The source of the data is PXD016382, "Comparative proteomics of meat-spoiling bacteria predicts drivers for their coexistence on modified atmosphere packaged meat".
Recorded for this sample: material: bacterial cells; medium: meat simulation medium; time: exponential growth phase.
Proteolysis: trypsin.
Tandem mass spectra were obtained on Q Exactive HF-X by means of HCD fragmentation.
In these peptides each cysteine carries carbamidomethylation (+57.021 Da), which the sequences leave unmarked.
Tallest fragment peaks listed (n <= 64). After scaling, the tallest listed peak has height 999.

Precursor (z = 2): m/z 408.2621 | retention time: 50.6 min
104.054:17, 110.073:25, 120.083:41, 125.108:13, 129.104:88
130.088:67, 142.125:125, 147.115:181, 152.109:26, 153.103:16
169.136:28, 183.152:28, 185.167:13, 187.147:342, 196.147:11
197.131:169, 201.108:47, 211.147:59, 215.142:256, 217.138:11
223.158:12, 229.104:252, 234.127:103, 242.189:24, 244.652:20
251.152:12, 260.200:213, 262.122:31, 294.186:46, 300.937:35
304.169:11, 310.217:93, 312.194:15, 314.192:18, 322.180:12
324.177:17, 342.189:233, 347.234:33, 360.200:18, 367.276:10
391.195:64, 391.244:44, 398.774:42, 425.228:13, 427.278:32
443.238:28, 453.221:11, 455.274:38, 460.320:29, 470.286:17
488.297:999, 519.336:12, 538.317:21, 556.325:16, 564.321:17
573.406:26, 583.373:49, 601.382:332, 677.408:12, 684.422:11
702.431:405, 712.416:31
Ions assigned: y1 at 147.115, y2 at 260.200, y3 at 391.244, y4 at 488.297, y4++ at 244.652, y5 at 601.382, y6 at 702.431, b2 at 215.142, b5 at 556.325, y1-H2O at 129.104, y1-NH3 at 130.088, y2-H2O at 242.189, y4-H2O at 470.286, y6-H2O at 684.422, b2-H2O at 197.131, b3-H2O at 310.217, b5-H2O at 538.317, a2 at 187.147, internal IP-CO at 183.152, internal PM-CO at 201.108, internal IP at 211.147, internal PM at 229.104, internal TIP-H2O at 294.186, internal TIP at 312.194, internal IPM at 342.189, internal TIPM at 443.238, internal IPMI at 455.274, immonium M at 104.054
Peptide call: ITIPMIK [almost certain, 98%]
Elemental formula: C38H70N8O9S; Monoisotopic mass: 814.4986 Da; Error: +13.5 ppm; Explained intensity: 81%; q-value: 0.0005; Measured neutral mass: 814.510 Da; Order not shown by the fragments: none